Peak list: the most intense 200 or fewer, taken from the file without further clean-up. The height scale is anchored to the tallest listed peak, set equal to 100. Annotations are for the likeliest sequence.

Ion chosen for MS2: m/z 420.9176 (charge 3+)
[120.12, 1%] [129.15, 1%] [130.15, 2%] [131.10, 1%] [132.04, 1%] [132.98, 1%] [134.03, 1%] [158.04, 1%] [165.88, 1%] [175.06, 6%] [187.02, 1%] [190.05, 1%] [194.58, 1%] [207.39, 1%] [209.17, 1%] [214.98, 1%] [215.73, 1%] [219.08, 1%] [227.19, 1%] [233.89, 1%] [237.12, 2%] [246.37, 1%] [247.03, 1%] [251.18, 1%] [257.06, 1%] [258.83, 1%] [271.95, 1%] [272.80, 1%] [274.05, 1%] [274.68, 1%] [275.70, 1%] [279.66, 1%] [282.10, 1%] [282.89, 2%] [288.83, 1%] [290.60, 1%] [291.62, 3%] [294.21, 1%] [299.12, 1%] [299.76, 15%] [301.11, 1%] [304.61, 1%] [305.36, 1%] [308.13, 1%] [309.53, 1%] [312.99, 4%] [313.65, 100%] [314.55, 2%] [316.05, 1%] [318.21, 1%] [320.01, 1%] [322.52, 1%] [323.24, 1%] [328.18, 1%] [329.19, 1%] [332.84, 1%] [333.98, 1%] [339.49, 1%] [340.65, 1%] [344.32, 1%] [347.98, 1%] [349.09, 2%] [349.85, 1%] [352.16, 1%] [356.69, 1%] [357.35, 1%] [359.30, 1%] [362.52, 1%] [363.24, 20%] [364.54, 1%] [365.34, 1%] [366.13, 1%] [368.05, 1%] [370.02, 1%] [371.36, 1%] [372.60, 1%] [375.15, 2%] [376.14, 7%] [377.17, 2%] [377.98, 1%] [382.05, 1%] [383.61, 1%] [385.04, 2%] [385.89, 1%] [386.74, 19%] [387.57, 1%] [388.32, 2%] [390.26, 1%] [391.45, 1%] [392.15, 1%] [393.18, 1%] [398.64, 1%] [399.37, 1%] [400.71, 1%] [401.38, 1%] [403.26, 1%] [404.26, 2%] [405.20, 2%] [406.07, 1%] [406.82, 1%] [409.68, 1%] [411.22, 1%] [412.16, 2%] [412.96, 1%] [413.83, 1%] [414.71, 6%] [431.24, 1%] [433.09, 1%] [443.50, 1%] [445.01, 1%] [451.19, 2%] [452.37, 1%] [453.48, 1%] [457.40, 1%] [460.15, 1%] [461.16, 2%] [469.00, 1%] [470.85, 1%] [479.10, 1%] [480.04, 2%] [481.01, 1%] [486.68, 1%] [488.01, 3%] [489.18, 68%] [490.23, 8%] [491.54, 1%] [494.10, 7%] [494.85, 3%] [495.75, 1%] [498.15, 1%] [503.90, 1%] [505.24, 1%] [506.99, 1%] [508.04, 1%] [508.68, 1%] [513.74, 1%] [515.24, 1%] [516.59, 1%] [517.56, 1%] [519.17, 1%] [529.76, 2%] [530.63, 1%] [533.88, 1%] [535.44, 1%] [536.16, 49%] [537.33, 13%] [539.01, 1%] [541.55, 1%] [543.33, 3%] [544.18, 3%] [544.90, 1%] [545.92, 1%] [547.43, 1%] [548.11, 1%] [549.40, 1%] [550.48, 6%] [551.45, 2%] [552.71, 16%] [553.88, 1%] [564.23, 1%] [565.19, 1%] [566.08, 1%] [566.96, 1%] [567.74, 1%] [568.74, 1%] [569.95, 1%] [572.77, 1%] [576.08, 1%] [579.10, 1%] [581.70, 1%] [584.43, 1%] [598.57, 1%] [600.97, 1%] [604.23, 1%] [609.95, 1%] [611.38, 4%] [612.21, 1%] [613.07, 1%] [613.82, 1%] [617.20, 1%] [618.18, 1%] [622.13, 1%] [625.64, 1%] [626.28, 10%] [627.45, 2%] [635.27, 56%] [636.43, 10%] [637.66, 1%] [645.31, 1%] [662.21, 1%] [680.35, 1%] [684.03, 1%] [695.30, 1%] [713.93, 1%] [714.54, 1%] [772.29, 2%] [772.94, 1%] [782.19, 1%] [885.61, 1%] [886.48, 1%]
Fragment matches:
175.06,y(1) +R
536.16,y(4) +DFV
635.27,y(5) +V
386.74,y(6)^2 +H
376.14,b(1) +(+304.21)-A
489.18,b(2) +L
626.28,b(3) +H
313.65,b(3)^2
363.24,b(4)^2 +V
494.10,b(6)^2 +DF
461.16,a(2)
377.17,b(1) isotope
490.23,b(2) isotope
537.33,y(4) isotope
627.45,b(3) isotope
636.43,y(5) isotope
Assignment: (+304.21)-ALHVDFVR
ID confidence: 99%
Formula: C51[13C]7H93N16[15N]O14 | Theoretical neutral mass: 1259.7293 Da | Bonds covered: 6 of 7 | Residues the ladder does not order: D5-F6

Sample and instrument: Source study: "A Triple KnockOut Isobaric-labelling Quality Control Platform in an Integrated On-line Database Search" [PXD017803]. Source species: Saccharomyces cerevisiae. The study presents a quality control platform for isobaric-tag (TMTpro) quantification built on a Triple Knock-Out yeast digest standard, in which knockout channels reveal ratio compression from ion interference. Labelled standard digests are acquired with different acquisition methods to compare interference and instrument performance. Proteolysis: trypsin. Dissociation method: CID. Fragment tolerance: 0.5 m/z.